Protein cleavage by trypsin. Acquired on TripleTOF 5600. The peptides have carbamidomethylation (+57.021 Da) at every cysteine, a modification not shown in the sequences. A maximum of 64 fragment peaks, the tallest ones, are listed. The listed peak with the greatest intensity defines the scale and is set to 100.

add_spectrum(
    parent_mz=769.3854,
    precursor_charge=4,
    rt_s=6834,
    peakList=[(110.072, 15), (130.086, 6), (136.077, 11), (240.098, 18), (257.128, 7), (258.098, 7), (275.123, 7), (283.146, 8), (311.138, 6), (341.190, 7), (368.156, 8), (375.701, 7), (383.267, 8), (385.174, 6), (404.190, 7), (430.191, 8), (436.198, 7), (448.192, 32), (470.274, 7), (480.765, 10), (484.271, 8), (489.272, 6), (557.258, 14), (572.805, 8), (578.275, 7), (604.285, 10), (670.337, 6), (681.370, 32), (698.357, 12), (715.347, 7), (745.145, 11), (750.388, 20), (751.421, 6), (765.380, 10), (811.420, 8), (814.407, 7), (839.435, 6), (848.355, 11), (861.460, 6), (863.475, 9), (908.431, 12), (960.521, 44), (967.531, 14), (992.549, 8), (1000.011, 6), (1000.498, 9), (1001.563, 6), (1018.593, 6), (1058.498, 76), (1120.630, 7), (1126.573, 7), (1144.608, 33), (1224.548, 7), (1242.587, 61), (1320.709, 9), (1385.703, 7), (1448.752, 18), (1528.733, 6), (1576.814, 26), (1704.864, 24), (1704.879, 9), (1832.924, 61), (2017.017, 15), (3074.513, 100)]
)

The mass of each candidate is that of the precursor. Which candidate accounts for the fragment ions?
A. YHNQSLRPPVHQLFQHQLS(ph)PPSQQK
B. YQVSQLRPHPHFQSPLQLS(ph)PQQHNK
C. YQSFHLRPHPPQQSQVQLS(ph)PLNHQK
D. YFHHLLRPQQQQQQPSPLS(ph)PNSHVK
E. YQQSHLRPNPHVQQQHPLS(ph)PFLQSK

D; YFHHLLRPQQQQQQPSPLS(ph)PNSHVK. Per candidate, the matched b and y ions number 0 for A, 0 for B, 0 for C, 17 for D and 0 for E.

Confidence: 99%
Explained peaks:
470.274 → y(4)
681.370 → y(6)
341.190 → y(6)^2+
848.355 → y(7)
1058.498 → y(9)
1242.587 → y(11)
311.138 → b(2)
448.192 → b(3)
811.420 → b(6)
967.531 → b(7)
484.271 → b(7)^2+
1320.709 → b(10)
1448.752 → b(11)
1576.814 → b(12)
1704.879 → b(13)
1832.924 → b(14)
2017.017 → b(16)
130.086 → y(1)-NH3
750.388 → y(7)-H3PO4
375.701 → y(7)-H3PO4^2+
863.475 → y(8)-H3PO4
960.521 → y(9)-H3PO4
480.765 → y(9)-H3PO4^2+
1144.608 → y(11)-H3PO4
572.805 → y(11)-H3PO4^2+
430.191 → b(3)-H2O
1000.011 → b(16)-H2O^2+
1000.498 → b(16)-NH3^2+
283.146 → a(2)
3074.513 → p
275.123 → internal HH
110.072 → immonium H
136.077 → immonium Y